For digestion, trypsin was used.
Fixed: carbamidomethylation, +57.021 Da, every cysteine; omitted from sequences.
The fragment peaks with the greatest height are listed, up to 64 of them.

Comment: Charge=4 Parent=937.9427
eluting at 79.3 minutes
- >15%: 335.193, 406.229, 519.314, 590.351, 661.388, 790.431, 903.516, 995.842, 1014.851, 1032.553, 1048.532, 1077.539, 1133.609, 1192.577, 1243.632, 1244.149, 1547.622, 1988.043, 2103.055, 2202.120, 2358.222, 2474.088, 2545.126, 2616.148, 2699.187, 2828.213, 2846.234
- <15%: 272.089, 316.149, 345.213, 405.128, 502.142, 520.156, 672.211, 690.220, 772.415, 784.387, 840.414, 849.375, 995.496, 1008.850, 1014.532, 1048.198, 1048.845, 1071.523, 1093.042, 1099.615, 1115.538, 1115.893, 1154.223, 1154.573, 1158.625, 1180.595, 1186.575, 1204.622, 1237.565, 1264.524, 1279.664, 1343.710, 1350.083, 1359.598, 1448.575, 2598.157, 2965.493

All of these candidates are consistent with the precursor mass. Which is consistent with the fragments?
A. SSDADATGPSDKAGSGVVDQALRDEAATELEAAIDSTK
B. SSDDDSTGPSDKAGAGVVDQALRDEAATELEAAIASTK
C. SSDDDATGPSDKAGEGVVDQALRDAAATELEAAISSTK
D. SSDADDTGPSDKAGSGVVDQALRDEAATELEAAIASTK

SSDDDSTGPSDKAGAGVVDQALRDEAATELEAAIASTK, choice B. Compare the matched b and y ions: 1 for A, 28 for B, 6 for C and 21 for D.

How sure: almost certain, 99%
Peak annotations:
790.43: y8
2846.23: b29
2202.12: y21
903.52: y9
2616.15: b27
661.39: y7
2545.13: b26
590.35: y6
406.23: y4
2103.06: y20
2699.19: b28-H2O
519.31: y5
335.19: y3
2358.22: y23
1032.55: y10
1988.04: y19
1133.61: y11
2828.21: b29-H2O
2474.09: b25
1243.63: y25^2
1547.62: b17
1048.53: y32^3 13C
520.16: b5
995.50: y30^3
1115.54: y34^3
1237.57: b25^2
1014.53: y31^3
405.13: b4
1350.08: b28-H2O^2
1448.58: b16
272.09: b3-H2O
1204.62: y12
772.42: y8-H2O
1093.04: y21-NH3^2
2598.16: b27-H2O
1048.20: y32^3
502.14: b5-H2O
690.22: b7-H2O